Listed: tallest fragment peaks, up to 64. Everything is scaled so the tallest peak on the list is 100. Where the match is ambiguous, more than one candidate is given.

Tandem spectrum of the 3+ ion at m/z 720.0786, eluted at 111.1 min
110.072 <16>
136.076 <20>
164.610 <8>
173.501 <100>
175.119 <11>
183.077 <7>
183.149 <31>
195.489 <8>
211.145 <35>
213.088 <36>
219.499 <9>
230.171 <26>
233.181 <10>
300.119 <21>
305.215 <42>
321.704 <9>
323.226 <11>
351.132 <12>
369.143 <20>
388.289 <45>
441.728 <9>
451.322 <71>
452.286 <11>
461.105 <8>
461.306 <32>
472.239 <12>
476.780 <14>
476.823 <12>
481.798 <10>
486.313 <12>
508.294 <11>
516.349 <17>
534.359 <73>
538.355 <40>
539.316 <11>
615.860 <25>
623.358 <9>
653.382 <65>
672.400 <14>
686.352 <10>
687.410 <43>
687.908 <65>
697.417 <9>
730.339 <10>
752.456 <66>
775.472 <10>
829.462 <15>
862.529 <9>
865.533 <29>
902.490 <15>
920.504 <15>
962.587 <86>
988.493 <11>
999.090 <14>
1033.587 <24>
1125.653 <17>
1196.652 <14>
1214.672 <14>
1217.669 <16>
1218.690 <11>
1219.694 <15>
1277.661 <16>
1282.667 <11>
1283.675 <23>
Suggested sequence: TK[TMTpro]PDSSIYPLVDSK[TMTpro] (0.99)
Modifications: a TMTpro tag on K2 and a TMTpro tag on K14; Molecular formula: C85[13C]14H162N18[15N]4O30; Theoretical neutral mass: 2157.2178 Da; Precursor mass error: -1.8 ppm; Explained intensity: 42%; Bonds covered: 9 of 13; Protein: Serine/arginine repetitive matrix protein 2 (Srrm2, Q8BTI8); Species: Mus musculus
Marked peaks:
451.322: y_1
538.355: y_2
653.382: y_3
752.456: y_4
865.533: y_5
962.587: y_6
481.798: y_6++
1125.653: y_7
534.359: b_2
920.504: b_6
1033.587: b_7
1196.652: b_8
516.349: b_2-H2O
902.490: b_6-H2O
508.294: b_7-H2O++
300.119: internal PDS
136.076: imm(Y)
305.215: tag ion

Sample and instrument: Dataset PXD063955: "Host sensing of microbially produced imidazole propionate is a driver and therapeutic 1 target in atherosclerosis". Organism: Mus musculus. The protein sample was treated with trypsin for digestion. Mass spectrometer: Orbitrap Fusion. Fragmentation method: HCD.